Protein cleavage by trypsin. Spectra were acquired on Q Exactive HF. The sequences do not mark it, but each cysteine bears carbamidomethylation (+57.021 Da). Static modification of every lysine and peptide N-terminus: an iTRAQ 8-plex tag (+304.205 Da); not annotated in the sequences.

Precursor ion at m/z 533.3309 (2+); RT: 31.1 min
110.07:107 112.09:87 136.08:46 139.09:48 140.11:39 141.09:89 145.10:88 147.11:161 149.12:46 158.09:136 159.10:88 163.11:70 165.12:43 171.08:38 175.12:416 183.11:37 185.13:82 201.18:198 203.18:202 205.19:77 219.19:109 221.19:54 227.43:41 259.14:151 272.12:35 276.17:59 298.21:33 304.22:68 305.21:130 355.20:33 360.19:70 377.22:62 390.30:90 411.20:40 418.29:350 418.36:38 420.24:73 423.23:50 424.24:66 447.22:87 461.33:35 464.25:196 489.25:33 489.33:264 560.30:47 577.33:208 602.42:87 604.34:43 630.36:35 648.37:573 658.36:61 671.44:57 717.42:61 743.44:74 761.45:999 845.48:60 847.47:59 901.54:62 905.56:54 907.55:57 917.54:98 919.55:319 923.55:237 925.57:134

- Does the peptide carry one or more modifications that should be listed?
  Nope.

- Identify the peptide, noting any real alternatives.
  IALSTTR
Confidence in the match: confident
Could also be: nothing close

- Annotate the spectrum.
  112.09 = imm. R-NH3, 158.09 = y1-NH3, 175.12 = y1, 259.14 = y2-NH3, 276.17 = y2, 360.19 = y3-NH3, 377.22 = y3, 390.30 = a1, 418.29 = b1, 447.22 = y4-NH3, 461.33 = a2, 464.25 = y4, 489.33 = b2, 560.30 = y5-NH3, 577.33 = y5, 602.42 = b3, 630.36 = y6-H2O, 648.37 = y6, 671.44 = b4-H2O

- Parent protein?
  Ribonuclease P/MRP subunit p40 (RPP40, A0A452EXG0), residues 208 to 214; it is shared, with other genes numbering 4.

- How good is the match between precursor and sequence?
  Theory gives m/z 533.3321; the error is then -2.3 ppm.